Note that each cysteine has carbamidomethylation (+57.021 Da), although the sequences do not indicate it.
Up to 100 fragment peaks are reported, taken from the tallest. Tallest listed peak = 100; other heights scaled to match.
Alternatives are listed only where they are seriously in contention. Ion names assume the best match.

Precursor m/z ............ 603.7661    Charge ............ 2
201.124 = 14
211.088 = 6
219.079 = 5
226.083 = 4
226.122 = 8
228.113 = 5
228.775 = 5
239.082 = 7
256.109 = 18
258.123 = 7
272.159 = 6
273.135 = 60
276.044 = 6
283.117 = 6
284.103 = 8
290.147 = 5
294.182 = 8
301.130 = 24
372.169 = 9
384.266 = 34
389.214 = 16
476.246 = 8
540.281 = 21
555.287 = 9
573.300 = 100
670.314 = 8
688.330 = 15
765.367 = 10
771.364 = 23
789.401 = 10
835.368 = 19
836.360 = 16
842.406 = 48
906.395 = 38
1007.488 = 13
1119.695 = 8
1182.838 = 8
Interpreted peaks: {"y4": 389.21, "y5": 476.25, "y6": 573.30, "y7": 688.33, "y8": 835.37, "y9": 906.40, "b2": 301.13, "b3": 372.17, "y6-18": 555.29, "y7-18": 670.31, "y8-64": 771.36, "y9-64": 842.41, "b2-18": 283.12, "b2-17": 284.10, "a2": 273.14, "internal AM[Oxidation]": 219.08, "internal WA": 258.12}
Interpretation: NWAM[Oxidation]DPSGGQK (very high)
Formula: C50H75N15O18S | Share of listed intensity explained: 66% | Cleavages seen: 6 of 10 | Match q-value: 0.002 | Neutral mass: 1205.518 Da | Specificity: one end was not made by the enzyme | Residues whose order the peaks leave open: N1-W2, G8-K11

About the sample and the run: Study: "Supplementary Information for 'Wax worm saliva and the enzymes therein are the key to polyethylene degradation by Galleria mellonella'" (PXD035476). Biological source: Galleria mellonella. Recorded for this sample: material: saliva; time: larva; medium: beeswax. Proteins were proteolysed with trypsin. Instrument: Q Exactive HF.